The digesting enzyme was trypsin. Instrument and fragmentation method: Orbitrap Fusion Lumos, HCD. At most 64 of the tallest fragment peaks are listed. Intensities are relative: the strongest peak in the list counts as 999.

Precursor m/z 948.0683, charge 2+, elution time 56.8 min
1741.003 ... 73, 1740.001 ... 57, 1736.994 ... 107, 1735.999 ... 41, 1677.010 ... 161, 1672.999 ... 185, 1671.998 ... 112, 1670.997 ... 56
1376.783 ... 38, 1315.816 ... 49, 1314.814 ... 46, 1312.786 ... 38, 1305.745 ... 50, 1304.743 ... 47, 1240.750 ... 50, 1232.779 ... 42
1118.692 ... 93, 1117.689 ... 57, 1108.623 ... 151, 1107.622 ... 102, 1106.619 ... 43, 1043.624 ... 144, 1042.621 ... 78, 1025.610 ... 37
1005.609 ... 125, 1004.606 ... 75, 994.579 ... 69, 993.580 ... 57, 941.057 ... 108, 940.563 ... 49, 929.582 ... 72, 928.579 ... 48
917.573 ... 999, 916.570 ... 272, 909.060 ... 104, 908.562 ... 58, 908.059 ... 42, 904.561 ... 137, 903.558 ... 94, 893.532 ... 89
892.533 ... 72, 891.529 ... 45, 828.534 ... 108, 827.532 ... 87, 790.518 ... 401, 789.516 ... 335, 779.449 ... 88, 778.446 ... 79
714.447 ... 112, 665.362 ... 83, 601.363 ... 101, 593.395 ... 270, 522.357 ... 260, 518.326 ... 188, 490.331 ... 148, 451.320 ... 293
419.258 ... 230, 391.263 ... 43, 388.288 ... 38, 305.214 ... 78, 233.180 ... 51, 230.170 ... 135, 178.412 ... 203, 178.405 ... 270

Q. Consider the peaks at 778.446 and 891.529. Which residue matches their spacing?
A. Measured gap 113.083 versus residue mass 113.084: a match to leucine or isoleucine (L/I).

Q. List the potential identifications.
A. (tmtpro)-NVM(ox)ILTNPVAAK(tmtpro), 99%

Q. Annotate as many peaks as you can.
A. 451.320 -> y1 +K(tmtpro), 522.357 -> y2 +A, 593.395 -> y3 +A, 789.516 -> y5 +PV, 903.558 -> y6 +N, 1004.606 -> y7 +T, 1117.689 -> y8 +L, 419.258 -> b1 +(tmtpro)-N, 518.326 -> b2 +V, 665.362 -> b3 +M(ox), 778.446 -> b4 +I, 891.529 -> b5 +L, 1106.619 -> b7 +TN, 601.363 -> b3-64, 714.447 -> b4-64, 827.532 -> b5-64, 928.579 -> b6-64, 1042.621 -> b7-64, 391.263 -> a1, 490.331 -> a2, 305.214 -> tag ion

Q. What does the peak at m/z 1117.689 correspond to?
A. You are looking at y8 at m/z 1117.689, which corresponds to the last 8 residues (LTNPVAAK), charge 1+.

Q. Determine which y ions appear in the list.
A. y1, y2, y3, y5, y6, y7 and y8.

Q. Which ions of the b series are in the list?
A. b1, b2, b3, b4, b5 and b7.